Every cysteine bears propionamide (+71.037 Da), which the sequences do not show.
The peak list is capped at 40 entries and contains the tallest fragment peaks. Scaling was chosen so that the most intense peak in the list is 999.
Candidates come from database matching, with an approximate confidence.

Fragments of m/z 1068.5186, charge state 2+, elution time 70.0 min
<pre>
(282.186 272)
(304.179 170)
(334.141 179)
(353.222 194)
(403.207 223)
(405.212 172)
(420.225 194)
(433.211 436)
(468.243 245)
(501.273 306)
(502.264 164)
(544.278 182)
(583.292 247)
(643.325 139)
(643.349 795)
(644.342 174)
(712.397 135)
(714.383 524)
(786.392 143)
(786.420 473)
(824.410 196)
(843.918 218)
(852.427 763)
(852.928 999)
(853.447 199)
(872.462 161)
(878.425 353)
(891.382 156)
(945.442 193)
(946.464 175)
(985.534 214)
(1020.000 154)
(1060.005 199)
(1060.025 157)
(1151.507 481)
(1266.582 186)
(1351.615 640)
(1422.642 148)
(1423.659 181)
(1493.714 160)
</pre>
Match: VFGEPIAASLGTDGTHYWSK (secure)
Molecular formula: C98H142N24O30
Cleavages seen: 10 of 19
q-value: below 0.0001
From protein: Dihydropyrimidinase-related protein 1 (CRMP1, Q14194)
Residues: 274-293
Taxon: Homo sapiens
Observed mass: 2135.023 Da
Peptide ends: one end was not made by the enzyme
Residues the ladder does not order: V1-F2, G3-E4, P5-I6, G11-D13, G14-H16, W18-K20
Matched peaks:
- 334.141: int(FGE)
- 353.222: int(PIAA)
- 405.212: a4
- 420.225: y3
- 433.211: b4
- 583.292: y4
- 643.349: b6
- 714.383: b7
- 843.918: y16-NH3^2
- 852.427: y16^2
- 852.928: y16^2 M+1
- 872.462: b9
- 878.425: y7
- 945.442: y18^2
- 985.534: b10
- 1060.005: precursor-NH3^2
- 1151.507: y10
- 1351.615: y12
- 1422.642: y13
- 1493.714: y14

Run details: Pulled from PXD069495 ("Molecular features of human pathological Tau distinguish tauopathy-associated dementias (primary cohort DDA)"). Sample origin: Homo sapiens. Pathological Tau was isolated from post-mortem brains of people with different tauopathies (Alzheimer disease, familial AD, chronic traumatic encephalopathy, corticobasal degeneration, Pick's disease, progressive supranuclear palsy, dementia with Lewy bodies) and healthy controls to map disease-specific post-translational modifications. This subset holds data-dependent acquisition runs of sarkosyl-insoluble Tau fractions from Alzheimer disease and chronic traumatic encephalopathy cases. Recorded for this sample: material: cerebral cortex; clinical group: chronic traumatic encephalopathy; extract: sarkosyl-insoluble fraction. Enzyme used for proteolysis: trypsin. Mass spectrometer used: timsTOF Pro.